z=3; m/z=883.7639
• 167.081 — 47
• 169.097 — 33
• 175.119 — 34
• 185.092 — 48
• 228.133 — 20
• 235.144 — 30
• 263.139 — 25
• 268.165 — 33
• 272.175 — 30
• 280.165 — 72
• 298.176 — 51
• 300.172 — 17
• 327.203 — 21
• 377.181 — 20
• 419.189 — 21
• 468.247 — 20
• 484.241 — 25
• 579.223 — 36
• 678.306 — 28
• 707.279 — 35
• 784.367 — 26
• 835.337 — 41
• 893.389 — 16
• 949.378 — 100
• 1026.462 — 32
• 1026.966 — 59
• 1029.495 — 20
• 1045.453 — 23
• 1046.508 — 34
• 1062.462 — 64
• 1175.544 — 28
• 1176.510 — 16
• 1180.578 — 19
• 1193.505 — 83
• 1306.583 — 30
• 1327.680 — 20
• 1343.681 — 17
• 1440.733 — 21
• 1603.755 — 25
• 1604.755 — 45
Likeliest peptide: VYNSVDPSLAPSLLMLNQQC[Carbamidomethyl]EDR (high, 99%)
Modifications: carbamidomethylation on C20 | Chemical formula: C112H181N31O39S2 | Calculated monoisotopic mass: 2648.2574 Da | Precursor mass error: +4.7 ppm | Bond coverage: 13 of 22 | Peptide ends: one end was not made by the enzyme
Annotated peaks:
167.081  internal-PS-18
169.097  internal-AP
175.119  y1
185.092  internal-PS
228.133  internal-LN
235.144  a2
263.139  b2
280.165  internal-PSL-18
298.176  internal-PSL
377.181  b3
419.189  y3
579.223  y4
678.306  b6
707.279  y5
835.337  y6
949.378  y7
1029.495  b10-17
1046.508  b10
1062.462  y8
1193.505  y9
1306.583  y10
1343.681  b13
1603.755  y13
1604.755  y13 isotope

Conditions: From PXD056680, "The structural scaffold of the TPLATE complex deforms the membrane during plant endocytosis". Taxonomy: Arabidopsis thaliana. The enzyme used for digestion was trypsin.